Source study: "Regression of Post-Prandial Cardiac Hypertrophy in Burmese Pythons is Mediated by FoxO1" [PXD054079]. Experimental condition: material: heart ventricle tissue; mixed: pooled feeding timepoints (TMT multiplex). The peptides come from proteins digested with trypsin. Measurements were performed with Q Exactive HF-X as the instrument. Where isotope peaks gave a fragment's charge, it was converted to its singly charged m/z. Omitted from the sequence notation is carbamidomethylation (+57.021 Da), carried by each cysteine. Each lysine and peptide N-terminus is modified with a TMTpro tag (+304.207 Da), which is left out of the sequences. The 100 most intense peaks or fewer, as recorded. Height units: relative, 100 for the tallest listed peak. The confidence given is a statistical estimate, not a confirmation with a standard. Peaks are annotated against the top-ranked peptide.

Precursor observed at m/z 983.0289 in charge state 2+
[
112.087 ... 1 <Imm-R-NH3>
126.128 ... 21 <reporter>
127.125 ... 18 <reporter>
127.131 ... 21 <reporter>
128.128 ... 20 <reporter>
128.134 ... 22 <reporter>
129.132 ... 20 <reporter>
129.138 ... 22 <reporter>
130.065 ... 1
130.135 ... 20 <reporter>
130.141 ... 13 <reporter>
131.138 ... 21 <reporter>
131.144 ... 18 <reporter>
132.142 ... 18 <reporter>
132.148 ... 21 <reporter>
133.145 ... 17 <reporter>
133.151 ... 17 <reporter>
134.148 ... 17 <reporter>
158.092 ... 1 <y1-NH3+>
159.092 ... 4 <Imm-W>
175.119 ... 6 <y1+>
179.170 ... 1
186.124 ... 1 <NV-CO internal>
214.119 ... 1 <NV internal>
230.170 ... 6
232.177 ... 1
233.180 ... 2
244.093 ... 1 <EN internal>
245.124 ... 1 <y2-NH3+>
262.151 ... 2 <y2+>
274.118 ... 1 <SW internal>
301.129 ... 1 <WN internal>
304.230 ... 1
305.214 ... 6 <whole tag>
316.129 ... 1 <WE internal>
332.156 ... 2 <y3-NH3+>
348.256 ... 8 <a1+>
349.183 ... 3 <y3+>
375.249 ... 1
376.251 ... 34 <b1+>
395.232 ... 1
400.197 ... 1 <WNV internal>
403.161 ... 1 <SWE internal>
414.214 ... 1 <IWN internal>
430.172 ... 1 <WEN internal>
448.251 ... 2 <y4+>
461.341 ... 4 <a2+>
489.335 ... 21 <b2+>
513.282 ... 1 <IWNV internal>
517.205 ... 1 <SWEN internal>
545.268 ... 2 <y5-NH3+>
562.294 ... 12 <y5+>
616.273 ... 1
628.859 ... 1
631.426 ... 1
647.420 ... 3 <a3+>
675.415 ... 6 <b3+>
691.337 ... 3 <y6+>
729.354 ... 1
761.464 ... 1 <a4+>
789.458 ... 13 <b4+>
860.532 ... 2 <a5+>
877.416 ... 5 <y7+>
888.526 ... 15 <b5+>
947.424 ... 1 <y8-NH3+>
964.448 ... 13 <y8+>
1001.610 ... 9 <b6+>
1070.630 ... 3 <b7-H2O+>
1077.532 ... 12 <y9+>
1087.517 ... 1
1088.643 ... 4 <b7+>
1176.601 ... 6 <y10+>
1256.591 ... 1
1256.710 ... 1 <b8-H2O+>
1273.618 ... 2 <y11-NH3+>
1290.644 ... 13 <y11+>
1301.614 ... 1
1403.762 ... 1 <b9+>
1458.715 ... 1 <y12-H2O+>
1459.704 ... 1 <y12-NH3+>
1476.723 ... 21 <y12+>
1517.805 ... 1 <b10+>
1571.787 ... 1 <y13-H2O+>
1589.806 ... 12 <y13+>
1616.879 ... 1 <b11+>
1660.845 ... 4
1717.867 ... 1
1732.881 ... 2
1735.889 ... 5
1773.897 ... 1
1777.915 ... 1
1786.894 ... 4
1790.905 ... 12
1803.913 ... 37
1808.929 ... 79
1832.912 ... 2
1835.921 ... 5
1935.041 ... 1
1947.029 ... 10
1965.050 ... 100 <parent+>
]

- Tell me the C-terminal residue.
  Arginine, symbol R.

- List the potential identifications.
  AIWNVISWENVSSR
Confidence: very strong, 99%